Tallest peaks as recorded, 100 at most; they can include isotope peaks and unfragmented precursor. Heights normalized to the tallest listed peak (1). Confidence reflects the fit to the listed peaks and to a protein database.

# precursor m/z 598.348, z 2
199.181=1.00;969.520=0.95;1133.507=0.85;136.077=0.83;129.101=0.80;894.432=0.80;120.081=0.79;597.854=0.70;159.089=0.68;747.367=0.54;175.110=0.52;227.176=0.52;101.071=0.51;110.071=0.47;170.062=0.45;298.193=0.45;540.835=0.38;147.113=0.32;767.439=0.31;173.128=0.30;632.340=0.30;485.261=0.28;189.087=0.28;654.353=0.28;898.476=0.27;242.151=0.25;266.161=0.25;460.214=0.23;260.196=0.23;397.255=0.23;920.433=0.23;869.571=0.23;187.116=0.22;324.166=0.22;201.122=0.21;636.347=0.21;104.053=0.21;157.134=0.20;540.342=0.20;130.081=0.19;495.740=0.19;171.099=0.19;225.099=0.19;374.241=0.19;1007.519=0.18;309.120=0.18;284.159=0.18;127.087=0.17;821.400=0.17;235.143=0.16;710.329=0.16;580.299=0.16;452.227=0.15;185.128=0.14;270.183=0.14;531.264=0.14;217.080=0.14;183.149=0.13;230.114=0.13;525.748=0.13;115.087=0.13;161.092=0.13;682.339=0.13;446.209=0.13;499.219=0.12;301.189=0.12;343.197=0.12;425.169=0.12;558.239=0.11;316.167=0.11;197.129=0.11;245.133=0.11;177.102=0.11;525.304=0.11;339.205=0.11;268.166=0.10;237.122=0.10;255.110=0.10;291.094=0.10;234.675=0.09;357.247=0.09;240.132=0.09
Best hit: LLAMLEQHKI (99%)
Modified residues: none | Chemical formula: C54H94N14O14S | Bonds covered: 6 of 9
Annotated peaks: 101.071 -> imm Q, 104.053 -> imm M, 110.071 -> imm H, 199.181 -> a2, 227.176 -> b2, 260.196 -> y2, 316.167 -> int(LAM), 397.255 -> y3, 485.261 -> y8^2, 636.347 -> y5-H2O, 654.353 -> y5, 767.439 -> y6, 898.476 -> y7, 969.520 -> y8

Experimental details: The analysed material came from Acipenser baerii. Proteins were digested with trypsin. The mass spectrometer was Orbitrap Exploris 480.